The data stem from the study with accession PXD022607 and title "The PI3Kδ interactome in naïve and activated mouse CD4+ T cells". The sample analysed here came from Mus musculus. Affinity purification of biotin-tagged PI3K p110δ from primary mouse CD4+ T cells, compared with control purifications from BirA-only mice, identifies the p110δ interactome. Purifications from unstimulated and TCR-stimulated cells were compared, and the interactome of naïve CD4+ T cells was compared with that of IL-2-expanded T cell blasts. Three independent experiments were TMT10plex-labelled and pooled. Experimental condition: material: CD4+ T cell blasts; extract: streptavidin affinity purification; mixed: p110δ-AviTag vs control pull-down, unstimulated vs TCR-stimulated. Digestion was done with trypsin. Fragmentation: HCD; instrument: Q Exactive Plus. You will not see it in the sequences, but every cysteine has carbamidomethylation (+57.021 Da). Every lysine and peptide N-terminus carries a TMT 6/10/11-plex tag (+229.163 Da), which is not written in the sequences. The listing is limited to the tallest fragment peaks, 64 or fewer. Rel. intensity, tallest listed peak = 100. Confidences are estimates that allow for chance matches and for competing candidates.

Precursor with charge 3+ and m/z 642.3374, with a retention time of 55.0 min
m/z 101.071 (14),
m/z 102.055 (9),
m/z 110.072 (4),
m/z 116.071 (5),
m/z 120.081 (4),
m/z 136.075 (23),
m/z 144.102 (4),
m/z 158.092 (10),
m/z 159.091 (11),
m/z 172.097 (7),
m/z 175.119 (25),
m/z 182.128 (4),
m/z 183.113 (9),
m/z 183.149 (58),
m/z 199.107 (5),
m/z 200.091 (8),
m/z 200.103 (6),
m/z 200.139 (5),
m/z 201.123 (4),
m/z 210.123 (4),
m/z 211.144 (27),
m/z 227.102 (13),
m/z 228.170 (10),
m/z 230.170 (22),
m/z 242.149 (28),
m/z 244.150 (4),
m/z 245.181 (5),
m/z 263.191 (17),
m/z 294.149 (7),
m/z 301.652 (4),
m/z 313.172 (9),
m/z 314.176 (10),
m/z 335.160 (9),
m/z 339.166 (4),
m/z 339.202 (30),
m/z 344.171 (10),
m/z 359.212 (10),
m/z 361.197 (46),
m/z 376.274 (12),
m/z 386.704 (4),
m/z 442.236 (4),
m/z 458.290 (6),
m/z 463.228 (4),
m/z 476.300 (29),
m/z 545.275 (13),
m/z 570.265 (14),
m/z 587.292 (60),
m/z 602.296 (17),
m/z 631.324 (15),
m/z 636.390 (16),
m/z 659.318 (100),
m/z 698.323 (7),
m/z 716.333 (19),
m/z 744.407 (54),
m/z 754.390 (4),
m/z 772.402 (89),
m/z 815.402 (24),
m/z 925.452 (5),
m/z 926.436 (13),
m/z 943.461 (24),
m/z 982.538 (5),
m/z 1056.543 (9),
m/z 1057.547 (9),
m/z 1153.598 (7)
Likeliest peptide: EGEGGLPLQVEPEWR (0.99)
Modified residues: only the fixed ones
Elemental formula: C83[13C]4H134N21[15N]O27
Error: +0.5 ppm
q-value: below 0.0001
Source protein: Putative helicase MOV-10 (Mov10, P23249)
Protein's organism: Mus musculus
Precursor neutral mass: 1923.990 Da
Residues the ladder does not order: G2-E3, P12-E13
Fragment annotation:
175.119	y1 +R
361.197	y2 +W
587.292	y4 +PE
294.149	y4++
716.333	y5 +E
815.402	y6 +V
943.461	y7 +Q
1056.543	y8 +L
1153.598	y9 +P
359.212	b1 +E
545.275	b3 +GE
602.296	b4 +G
659.318	b5 +G
772.402	b6 +L
982.538	b8 +PL
158.092	y1-NH3
344.171	y2-NH3
570.265	y4-NH3
698.323	y5-H2O
925.452	y7-H2O
926.436	y7-NH3
463.228	y7-H2O++
754.390	b6-H2O
631.324	a5
744.407	a6
183.149	int LP-CO
199.107	int EP-CO
211.144	int LP
227.102	int EP
242.149	int LQ
339.202	int PLQ
101.071	imm(Q)
102.055	imm(E)
159.091	imm(W)
230.170	tag ion
1057.547	y8 iso1